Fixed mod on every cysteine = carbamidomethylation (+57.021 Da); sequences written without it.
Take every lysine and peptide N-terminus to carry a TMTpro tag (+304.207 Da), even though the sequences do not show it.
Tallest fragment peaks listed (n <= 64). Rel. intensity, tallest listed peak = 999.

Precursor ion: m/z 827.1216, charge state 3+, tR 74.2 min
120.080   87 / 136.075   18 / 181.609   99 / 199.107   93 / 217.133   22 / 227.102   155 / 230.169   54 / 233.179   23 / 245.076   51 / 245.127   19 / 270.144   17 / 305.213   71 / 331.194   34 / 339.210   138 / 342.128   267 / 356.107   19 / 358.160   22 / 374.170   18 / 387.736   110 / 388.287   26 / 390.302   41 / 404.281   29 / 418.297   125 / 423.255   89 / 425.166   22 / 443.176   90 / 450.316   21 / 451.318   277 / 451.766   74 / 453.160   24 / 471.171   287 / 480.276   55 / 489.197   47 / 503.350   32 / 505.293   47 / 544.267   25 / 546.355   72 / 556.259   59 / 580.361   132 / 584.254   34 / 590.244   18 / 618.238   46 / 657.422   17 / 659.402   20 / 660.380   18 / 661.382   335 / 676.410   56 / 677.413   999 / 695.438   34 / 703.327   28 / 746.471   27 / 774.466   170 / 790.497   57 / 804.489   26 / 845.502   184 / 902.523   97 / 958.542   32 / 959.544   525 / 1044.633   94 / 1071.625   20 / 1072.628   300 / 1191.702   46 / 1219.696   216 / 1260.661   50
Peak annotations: {"451.318": "y1", "580.361": "y2", "677.413": "y3", "339.210": "y3++", "790.497": "y4", "1260.661": "y8", "418.297": "b1", "546.355": "b2", "661.382": "b3", "774.466": "b4", "845.502": "b5", "902.523": "b6", "959.544": "b7", "1072.628": "b8", "1219.696": "b9", "659.402": "y3-H2O", "660.380": "y3-NH3", "390.302": "a1", "746.471": "a4", "1044.633": "a8", "1191.702": "a9", "199.107": "internal-PE-CO", "217.133": "internal-FP-CO", "227.102": "internal-PE", "245.076": "internal-ED", "245.127": "internal-FP", "342.128": "internal-PED", "358.160": "internal-DEI", "374.170": "internal-FPE", "471.171": "internal-PEDE", "489.197": "internal-FPED", "584.254": "internal-PEDEI", "120.080": "imm. F", "305.213": "cleaved tag"}
First choice: LQDLAGGIFPEDEIPEK
Match probability: 0.99
Competing matches: none in contention
Formula: C100[13C]14H181N21[15N]4O35
Calculated monoisotopic mass: 2478.3503 Da
Mass error: -3.0 ppm
Explained intensity: 80%
Bonds covered: 13 of 16
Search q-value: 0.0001
Protein: Ribosomal RNA processing protein 1 homolog A (RRP1, P56182)
Location: 331-347
Taxon: Homo sapiens
Neutral mass: 2478.343 Da
Order taken from the database: P10-E13

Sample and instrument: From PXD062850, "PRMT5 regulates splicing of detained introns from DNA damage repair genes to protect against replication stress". The origin of the sample is Homo sapiens. Urea lysis, reduction and alkylation, chloroform-methanol precipitation, LysC/trypsin digestion, TMT labelling, basic pH reversed-phase fractionation (96 concatenated to 24, 12 analysed), LC-MS/MS on Orbitrap Eclipse. Experimental condition: material: Merkel cell carcinoma cells. The protease used was trypsin. Mass spectrometer Orbitrap Eclipse, fragmentation HCD.